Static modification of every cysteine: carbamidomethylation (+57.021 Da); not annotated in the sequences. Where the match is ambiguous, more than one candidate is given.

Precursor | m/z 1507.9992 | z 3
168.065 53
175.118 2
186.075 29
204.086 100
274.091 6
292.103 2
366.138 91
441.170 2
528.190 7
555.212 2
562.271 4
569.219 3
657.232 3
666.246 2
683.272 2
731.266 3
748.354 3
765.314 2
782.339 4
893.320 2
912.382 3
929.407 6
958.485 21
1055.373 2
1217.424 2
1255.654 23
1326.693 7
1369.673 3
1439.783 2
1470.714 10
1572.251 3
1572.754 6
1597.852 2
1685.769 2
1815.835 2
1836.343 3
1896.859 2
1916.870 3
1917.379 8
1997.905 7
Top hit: NPNNDQVFPNGTLAPSIPIWGGSWR, glycosylated (about 1785 Da of glycan, composition uncertain)
Chance of being right: 90%
Marked peaks:
168.065,ox HexNAc-2H2O
175.118,y1
186.075,ox HexNAc-H2O
204.086,ox HexNAc
366.138,ox HexHexNAc
441.170,int PNND
528.190,ox Hex2HexNAc
555.212,b5
562.271,y5
666.246,b6-NH3
683.272,b6
748.354,y6
765.314,b7-NH3
782.339,b7
912.382,b8-NH3
929.407,b8
958.485,y8
1255.654,y11
1326.693,y12
1439.783,y13
1470.714,Y1^2
1572.251,Y2^2
1572.754,Y2^2 iso1
1597.852,y15

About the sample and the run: Peptides were produced with trypsin as the protease. Fragmentation = HCD.